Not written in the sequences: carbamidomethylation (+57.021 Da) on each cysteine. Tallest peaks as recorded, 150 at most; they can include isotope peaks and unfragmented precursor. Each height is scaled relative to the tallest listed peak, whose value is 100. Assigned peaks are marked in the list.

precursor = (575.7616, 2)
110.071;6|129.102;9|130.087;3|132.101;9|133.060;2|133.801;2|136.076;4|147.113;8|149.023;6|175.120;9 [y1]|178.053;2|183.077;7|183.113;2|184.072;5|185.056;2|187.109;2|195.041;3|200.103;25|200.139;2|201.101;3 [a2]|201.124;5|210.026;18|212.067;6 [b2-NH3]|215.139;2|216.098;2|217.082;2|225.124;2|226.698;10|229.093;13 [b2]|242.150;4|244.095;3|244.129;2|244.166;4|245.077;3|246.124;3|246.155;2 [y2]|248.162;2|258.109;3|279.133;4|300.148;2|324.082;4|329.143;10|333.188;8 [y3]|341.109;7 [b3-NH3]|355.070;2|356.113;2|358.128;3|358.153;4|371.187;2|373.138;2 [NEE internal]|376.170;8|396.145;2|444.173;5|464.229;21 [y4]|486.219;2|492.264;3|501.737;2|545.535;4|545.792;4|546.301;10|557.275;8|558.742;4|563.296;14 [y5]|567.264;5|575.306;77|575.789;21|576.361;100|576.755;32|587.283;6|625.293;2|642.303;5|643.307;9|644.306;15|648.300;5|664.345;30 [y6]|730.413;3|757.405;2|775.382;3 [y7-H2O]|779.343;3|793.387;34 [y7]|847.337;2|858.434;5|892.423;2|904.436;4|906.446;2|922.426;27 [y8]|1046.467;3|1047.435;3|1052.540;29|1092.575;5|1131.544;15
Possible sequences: {"NNEETVMSAR": "99%"}
Modifications: none; Monoisotopic mass: 1149.5084 Da; Error: +0.2 ppm; Explained intensity: 23%; Protein's organism: Homo sapiens

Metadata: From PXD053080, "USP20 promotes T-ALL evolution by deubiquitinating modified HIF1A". Sample species: Homo sapiens. Conditions of this sample: material: cell lysate immunoprecipitate; genotype: USP20-Flag overexpression; treatment: control IgG pull-down. Digestion enzyme: trypsin. Mass spectrometer used: Orbitrap Exploris 480. Multiply charged fragments may be listed at their singly charged m/z, since the data were charge-deconvoluted.